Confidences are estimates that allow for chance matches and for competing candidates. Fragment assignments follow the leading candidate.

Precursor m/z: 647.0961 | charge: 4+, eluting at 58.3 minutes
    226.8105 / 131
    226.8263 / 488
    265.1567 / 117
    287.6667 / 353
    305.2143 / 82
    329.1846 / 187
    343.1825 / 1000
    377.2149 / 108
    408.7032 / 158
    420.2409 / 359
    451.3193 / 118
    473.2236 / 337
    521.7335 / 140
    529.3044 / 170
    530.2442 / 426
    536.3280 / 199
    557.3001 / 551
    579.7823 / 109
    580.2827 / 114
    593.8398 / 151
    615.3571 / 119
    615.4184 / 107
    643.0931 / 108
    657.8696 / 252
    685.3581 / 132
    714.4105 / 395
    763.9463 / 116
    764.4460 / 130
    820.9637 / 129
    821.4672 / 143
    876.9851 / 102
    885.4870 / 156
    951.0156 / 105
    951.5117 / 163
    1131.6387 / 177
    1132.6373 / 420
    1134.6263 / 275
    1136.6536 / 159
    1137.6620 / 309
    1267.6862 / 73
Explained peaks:
- 377.2149: y3 +TTR
- 536.3280: y6²⁺ +K[+304.2071]YV
- 593.8398: y7²⁺ +D
- 657.8696: y8²⁺ +Q
- 714.4105: y9²⁺ +L
- 763.9463: y10²⁺ +V
- 820.9637: y11²⁺ +N
- 885.4870: y12²⁺ +E
- 951.0156: y13²⁺ +M
- 420.2409: b1 +[+304.2071]-D
- 557.3001: b2 +H
- 685.3581: b3 +Q
- 343.1825: b3²⁺
- 408.7032: b4²⁺ +M
- 473.2236: b5²⁺ +E
- 530.2442: b6²⁺ +N
- 579.7823: b7²⁺ +V
- 521.7335: b6-NH3²⁺
- 529.3044: a2
- 305.2143: intact tag
- 580.2827: b7²⁺ iso1
- 764.4460: y10²⁺ iso1
- 821.4672: y11²⁺ iso1
- 951.5117: y13²⁺ iso1
Putative peptide: [+304.2071]-DHQMENVLQDK[+304.2071]YVTTR (0.99)
Modified residues: a TMTpro tag on the N-terminus and a TMTpro tag on K11; Chemical formula: C99[13C]14H183N27[15N]4O35S; Calculated monoisotopic mass: 2584.3565 Da; Matched intensity: 63%; Bonds covered: 11 of 15; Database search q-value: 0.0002; Protein match: Endonuclease MutS2 (mutS, Q6MNH7); Taxon: Bdellovibrio bacteriovorus; Neutral mass: 2584.355 Da

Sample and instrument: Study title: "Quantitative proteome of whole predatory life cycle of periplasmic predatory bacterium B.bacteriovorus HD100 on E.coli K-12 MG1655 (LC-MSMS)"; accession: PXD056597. Material from Bdellovibrio bacteriovorus HD100 was analysed. Sample details: strain: HD100 and K-12 MG1655; material: cell pellet; genotype: wild type; medium: Ca/HEPES buffer. Enzymatic digestion was performed using trypsin. Measurements were performed with Orbitrap Fusion Lumos as the instrument.